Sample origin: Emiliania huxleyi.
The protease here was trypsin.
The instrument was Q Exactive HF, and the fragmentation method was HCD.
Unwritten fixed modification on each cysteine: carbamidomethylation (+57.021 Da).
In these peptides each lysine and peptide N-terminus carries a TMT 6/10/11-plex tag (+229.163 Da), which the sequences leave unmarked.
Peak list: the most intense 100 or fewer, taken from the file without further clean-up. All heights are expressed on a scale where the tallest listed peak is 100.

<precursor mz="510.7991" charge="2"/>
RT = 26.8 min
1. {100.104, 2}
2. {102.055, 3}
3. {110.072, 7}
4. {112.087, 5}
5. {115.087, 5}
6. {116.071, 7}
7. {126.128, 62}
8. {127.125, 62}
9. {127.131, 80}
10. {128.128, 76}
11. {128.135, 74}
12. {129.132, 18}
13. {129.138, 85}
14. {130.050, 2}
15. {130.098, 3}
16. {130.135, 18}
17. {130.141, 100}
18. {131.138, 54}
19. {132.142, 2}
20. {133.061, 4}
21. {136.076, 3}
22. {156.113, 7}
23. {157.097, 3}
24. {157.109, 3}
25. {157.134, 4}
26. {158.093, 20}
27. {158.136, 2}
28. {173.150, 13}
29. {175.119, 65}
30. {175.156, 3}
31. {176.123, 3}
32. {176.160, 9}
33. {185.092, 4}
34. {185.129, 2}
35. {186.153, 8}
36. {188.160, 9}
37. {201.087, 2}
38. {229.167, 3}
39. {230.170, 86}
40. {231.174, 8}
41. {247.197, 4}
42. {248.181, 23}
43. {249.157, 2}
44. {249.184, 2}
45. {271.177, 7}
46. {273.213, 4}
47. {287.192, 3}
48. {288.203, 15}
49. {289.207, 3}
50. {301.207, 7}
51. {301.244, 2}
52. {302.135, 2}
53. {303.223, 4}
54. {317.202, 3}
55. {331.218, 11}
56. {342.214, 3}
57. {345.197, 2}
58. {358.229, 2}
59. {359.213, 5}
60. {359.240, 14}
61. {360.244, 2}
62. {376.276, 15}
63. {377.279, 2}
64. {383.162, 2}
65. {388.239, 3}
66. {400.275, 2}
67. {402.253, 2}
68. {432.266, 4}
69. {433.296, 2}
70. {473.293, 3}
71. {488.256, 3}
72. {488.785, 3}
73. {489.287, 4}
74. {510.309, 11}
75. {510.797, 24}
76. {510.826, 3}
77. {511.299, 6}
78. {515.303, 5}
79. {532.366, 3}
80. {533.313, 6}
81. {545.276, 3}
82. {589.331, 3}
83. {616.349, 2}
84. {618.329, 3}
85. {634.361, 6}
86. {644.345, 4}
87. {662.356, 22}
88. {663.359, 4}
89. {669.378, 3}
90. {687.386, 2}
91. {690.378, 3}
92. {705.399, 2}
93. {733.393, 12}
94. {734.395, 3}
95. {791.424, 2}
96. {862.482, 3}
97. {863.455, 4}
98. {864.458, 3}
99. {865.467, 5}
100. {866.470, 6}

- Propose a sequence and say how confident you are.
  TTTEALR (high)

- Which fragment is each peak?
  E immonium at 102.06, R-NH3 immonium at 112.09, tag reporter at 126.13, tag reporter at 127.13, tag reporter at 127.13, tag reporter at 128.13, tag reporter at 128.14, tag reporter at 129.13, tag reporter at 129.14, tag reporter at 130.14, tag reporter at 130.14, tag reporter at 131.14, tag reporter isotope at 132.14, y1-H2O at 157.11, y1-NH3 at 158.09, y1 at 175.12, y1 isotope at 176.12, whole tag at 230.17, whole tag isotope at 231.17, y2-NH3 at 271.18, y2 at 288.20, y2 isotope at 289.21, internal TEA at 302.14, a1 at 303.22, b1 at 331.22, y3-NH3 at 342.21, y3 at 359.24, y3 isotope at 360.24, b2 at 432.27, p++ at 510.80, p++ isotope at 511.30, b3-H2O at 515.30, b3 at 533.31, y5 at 589.33, a4 at 634.36, b4-H2O at 644.35, b4 at 662.36, b4 isotope at 663.36, y6 at 690.38, a5 at 705.40, b5 at 733.39, b5 isotope at 734.40

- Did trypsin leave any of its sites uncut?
  None present.

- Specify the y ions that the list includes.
  y1, y2, y3, y5 and y6.

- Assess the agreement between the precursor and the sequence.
  Theoretical m/z 510.7980; mass error +2.2 ppm.